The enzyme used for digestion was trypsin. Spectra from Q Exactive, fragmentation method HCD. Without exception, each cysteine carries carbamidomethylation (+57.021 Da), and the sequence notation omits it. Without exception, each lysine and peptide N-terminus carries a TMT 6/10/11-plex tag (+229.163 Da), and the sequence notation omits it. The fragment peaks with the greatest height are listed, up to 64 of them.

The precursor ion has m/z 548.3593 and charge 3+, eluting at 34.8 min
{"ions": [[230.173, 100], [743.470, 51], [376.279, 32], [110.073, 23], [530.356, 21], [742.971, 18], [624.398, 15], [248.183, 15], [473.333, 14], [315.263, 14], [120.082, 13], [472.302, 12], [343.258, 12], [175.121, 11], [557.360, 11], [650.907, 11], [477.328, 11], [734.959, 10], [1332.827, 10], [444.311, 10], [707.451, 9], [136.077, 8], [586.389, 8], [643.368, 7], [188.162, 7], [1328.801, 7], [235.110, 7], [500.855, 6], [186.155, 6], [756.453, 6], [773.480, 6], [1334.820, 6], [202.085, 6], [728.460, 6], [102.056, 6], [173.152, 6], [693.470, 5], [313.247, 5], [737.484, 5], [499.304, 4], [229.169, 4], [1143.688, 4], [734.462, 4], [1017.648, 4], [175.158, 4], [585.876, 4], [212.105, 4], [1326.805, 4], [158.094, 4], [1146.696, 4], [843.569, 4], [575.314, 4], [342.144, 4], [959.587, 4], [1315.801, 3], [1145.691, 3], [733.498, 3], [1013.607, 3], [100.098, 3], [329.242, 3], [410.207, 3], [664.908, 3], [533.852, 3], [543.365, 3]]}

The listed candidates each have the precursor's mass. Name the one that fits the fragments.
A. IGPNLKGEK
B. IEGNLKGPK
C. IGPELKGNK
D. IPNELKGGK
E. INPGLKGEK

Option B, IEGNLKGPK.

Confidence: confident, 99%
Identified fragments: {"102.056": "immonium E", "230.173": "intact tag", "315.263": "a1", "343.258": "b1", "376.279": "y1", "444.311": "y4++", "472.302": "b2", "473.333": "y2", "500.855": "y5++", "530.356": "y3", "557.360": "b6++", "585.876": "b7++", "586.389": "y7++", "643.368": "b4", "650.907": "y8++", "728.460": "a5", "756.453": "b5"}